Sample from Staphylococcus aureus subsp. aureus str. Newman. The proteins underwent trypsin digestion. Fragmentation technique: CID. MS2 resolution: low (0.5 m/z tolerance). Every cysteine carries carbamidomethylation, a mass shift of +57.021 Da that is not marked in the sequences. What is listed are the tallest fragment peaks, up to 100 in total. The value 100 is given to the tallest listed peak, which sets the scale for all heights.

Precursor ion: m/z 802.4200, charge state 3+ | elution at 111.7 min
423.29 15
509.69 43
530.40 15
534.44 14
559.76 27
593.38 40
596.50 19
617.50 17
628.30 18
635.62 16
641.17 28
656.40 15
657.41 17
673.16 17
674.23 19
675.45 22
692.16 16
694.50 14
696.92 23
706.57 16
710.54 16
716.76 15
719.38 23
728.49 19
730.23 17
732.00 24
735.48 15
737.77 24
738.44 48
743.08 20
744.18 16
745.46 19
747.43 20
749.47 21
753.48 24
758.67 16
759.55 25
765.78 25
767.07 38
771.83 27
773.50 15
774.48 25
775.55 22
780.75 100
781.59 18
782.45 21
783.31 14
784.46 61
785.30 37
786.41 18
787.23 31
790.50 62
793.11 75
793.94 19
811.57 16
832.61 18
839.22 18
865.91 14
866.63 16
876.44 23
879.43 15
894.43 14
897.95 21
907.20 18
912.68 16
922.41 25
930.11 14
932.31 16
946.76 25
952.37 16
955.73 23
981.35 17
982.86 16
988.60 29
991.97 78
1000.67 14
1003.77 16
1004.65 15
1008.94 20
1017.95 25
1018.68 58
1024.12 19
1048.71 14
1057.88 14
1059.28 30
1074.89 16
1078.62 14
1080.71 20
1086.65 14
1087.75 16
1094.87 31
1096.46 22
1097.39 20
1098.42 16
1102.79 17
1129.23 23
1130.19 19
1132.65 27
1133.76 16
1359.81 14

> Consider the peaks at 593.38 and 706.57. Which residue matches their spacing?
The peaks are 113.19 apart, matching leucine or isoleucine (L/I) with residue mass 113.08.

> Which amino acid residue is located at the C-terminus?
The residue is lysine (K).

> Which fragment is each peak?
y3 +FEK (423.29) | y5 +GI (593.38) | y6 +L (706.57) | y9 +PNT (1018.68) | y10 +N (1132.65) | y11++ +T (617.50) | y12++ +L (674.23) | y13++ +M[Oxidation] (747.43) | b6 (657.41) | b7 +A (728.49) | b13++ (694.50) | b14++ +P (743.08) | b17++ +NTL (907.20) | b19++ +GI (991.97) | b8-NH3 (782.45) | y10 isotope (1133.76)

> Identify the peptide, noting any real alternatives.
VVNENTAAIM[Oxidation]LTNPNTLGIFEK, 99%

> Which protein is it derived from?
Probable glycine dehydrogenase (decarboxylating) subunit 2 (gcvPB, A6QH79), residues 206 to 227.

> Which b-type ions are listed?
b6, b7, b13, b14, b17 and b19.

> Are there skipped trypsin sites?
No, none.